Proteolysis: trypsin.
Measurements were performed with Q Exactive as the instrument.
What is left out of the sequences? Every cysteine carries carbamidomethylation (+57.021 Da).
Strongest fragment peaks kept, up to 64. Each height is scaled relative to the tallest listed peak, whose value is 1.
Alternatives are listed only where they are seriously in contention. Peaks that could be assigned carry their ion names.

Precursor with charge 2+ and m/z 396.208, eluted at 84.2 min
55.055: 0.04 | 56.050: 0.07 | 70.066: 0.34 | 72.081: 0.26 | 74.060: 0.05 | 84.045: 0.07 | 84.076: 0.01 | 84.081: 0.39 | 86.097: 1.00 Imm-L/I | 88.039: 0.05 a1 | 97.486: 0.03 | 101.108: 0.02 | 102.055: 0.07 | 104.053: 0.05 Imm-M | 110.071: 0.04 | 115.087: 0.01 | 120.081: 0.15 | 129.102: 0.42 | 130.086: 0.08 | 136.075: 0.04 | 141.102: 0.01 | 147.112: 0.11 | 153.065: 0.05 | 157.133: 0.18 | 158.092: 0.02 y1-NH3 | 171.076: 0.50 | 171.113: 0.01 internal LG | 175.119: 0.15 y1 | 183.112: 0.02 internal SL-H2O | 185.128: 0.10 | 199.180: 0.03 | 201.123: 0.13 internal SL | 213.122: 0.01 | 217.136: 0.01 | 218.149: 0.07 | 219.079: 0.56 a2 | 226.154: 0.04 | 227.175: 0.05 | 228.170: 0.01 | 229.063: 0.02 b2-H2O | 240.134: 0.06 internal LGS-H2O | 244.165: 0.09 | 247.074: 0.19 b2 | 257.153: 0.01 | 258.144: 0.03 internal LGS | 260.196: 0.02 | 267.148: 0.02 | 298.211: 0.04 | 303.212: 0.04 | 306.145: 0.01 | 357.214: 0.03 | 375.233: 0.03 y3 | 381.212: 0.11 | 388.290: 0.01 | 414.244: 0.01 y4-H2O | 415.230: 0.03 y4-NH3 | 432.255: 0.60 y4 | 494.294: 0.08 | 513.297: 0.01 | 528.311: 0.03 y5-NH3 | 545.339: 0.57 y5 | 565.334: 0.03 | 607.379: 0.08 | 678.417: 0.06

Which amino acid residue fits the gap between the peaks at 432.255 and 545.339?
Difference 113.084, in line with leucine or isoleucine (L/I) (residue mass 113.084).

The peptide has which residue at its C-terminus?
R, arginine.

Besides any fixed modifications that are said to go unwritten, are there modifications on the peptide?
No, nothing to report.

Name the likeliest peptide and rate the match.
  DMLGSLR (prob. 0.95)
Likely interfering peptide: LAILYAK [z=2] - y1 147.112, b2 185.128, y2 218.149, b3 298.211, y3 381.212, y4 494.294, y5 607.379, y6 678.417